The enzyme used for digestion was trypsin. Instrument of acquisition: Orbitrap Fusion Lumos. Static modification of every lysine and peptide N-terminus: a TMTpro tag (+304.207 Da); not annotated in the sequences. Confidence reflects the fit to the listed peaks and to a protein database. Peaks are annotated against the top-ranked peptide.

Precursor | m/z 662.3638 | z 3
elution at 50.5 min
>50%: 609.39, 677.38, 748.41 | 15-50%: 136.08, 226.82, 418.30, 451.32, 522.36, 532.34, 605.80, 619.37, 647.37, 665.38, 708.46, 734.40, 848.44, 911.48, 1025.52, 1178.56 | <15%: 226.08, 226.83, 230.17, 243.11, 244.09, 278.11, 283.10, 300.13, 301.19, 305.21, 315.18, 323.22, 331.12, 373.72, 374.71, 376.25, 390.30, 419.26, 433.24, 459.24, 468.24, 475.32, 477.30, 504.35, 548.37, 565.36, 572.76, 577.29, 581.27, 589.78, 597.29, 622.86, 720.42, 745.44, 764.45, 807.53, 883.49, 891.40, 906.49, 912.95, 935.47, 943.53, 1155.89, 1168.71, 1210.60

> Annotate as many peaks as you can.
451.32 y1 +K, 522.36 y2 +A, 609.39 y3 +S, 708.46 y4 +V, 807.53 y5 +V, 419.26 b1 +N, 532.34 b2 +I, 619.37 b3 +S, 734.40 b4 +D, 848.44 b5 +N, 935.47 b6 +S, 1178.56 b8 +QD, 504.35 a2, 331.12 int. SQD, 305.21 tag ion

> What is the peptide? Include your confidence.
NISDNSQDVVSAK
Match confidence: very strong, 99%